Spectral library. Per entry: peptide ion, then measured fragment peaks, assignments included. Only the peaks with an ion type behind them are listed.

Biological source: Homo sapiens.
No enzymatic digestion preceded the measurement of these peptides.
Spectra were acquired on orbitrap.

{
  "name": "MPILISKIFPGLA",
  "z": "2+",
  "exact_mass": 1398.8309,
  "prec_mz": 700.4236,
  "peak_mz": [120.081, 201.106, 203.139, 229.101, 268.166, 311.208, 324.228, 329.219, 342.185, 357.213, 427.273, 437.312, 442.303, 455.269, 476.285, 504.281, 832.492, 1058.661],
  "I": [100, 24, 8, 21, 20, 7, 34, 9, 65, 40, 8, 9, 13, 24, 9, 20, 10, 8],
  "annotation": ["Imm-F", "a(2)", "y(2)", "b(2)", "internal-PGL", "internal-ISK-H2O", "internal-PIL", "internal-ISK", "b(3)", "y(4)", "a(4)", "internal-PILI", "internal-LISK", "b(4)", "internal-SKIF", "y(5)", "y(8)", "y(10)"]
}
Certainty: near certain, 99%

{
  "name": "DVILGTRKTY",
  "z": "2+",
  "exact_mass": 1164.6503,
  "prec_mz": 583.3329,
  "peak_mz": [84.082, 86.097, 136.076, 182.082, 187.108, 215.103, 283.129, 328.187, 363.201, 443.274, 492.797, 668.372, 707.385, 708.374, 725.395, 838.479, 951.561, 1165.664],
  "I": [2, 40, 5, 7, 33, 41, 1, 21, 2, 1, 2, 3, 2, 1, 83, 100, 60, 25],
  "annotation": ["Imm-K-NH3", "Imm-L/I", "Imm-Y", "y(1)", "a(2)", "b(2)", "y(2)", "b(3)", "y(6)++", "internal-GTRK", "b(9)++", "y(5)", "y(6)-H2O", "y(6)-NH3", "y(6)", "y(7)", "y(8)", "precursor"]
}
Certainty: near certain, 99%

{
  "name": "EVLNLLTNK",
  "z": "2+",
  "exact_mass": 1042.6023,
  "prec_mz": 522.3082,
  "peak_mz": [129.102, 147.113, 201.123, 211.108, 229.119, 244.130, 261.156, 362.204, 438.232, 475.288, 588.372, 685.391, 702.414, 815.498],
  "I": [95, 22, 100, 20, 20, 11, 22, 29, 10, 15, 19, 11, 18, 17],
  "annotation": ["y(1)-H2O", "y(1)", "a(2)", "b(2)-H2O", "b(2)", "y(2)-NH3", "y(2)", "y(3)", "b(4)-H2O", "y(4)", "y(5)", "y(6)-NH3", "y(6)", "y(7)"]
}
Certainty: near certain, 99%

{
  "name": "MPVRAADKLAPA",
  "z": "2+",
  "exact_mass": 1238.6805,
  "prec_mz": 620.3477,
  "peak_mz": [169.097, 187.108, 240.135, 258.145, 467.244, 484.270, 610.330, 626.344, 724.345, 741.371, 852.442, 869.467, 954.555, 964.538, 982.552, 1025.592, 1036.564, 1053.587, 1108.648],
  "I": [8, 100, 2, 10, 2, 4, 3, 4, 4, 53, 2, 34, 29, 43, 33, 73, 2, 57, 2],
  "annotation": ["y(2)-H2O", "y(2)", "y(3)-H2O", "y(3)", "b(4)-NH3", "b(4)", "internal-PVRAAD", "b(6)", "b(7)-NH3", "b(7)", "b(8)-NH3", "b(8)", "a(9)", "b(9)-H2O", "b(9)", "a(10)", "b(10)-NH3", "b(10)", "y(11)"]
}
Certainty: near certain, 99%

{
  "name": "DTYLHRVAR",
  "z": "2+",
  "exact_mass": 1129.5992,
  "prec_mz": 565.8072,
  "peak_mz": [110.071, 112.087, 136.076, 175.119, 189.087, 199.072, 217.082, 237.124, 246.156, 265.118, 319.696, 345.224, 362.135, 367.724, 380.145, 484.298, 501.326, 556.801, 621.358, 638.383, 734.442, 751.468, 786.388, 897.506, 914.531, 928.500, 956.494, 998.556, 1015.579, 1130.606],
  "I": [12, 4, 42, 28, 7, 2, 7, 5, 2, 3, 2, 7, 11, 3, 3, 8, 2, 5, 41, 2, 21, 4, 3, 14, 6, 8, 5, 8, 56, 100],
  "annotation": ["Imm-H", "Imm-R-NH3", "Imm-Y", "y(1)", "a(2)", "b(2)-H2O", "b(2)", "internal-TY-CO", "y(2)", "internal-TY", "y(5)++", "y(3)", "b(3)-H2O", "y(6)-NH3++", "b(3)", "y(4)-NH3", "y(4)", "precursor-H2O++", "y(5)-NH3", "y(5)", "y(6)-NH3", "y(6)", "b(6)", "y(7)-NH3", "y(7)", "a(8)", "b(8)", "y(8)-NH3", "y(8)", "precursor"]
}
Certainty: near certain, 99%

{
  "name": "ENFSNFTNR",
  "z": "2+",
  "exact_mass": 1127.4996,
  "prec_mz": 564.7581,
  "peak_mz": [120.081, 175.119, 216.098, 226.083, 244.093, 272.136, 289.163, 390.209, 537.279, 634.294, 651.321, 721.328, 738.353, 885.420],
  "I": [100, 33, 22, 15, 16, 6, 8, 12, 18, 5, 25, 7, 48, 20],
  "annotation": ["Imm-F", "y(1)", "a(2)", "b(2)-H2O", "b(2)", "y(2)-NH3", "y(2)", "y(3)", "y(4)", "y(5)-NH3", "y(5)", "y(6)-NH3", "y(6)", "y(7)"]
}
Certainty: near certain, 99%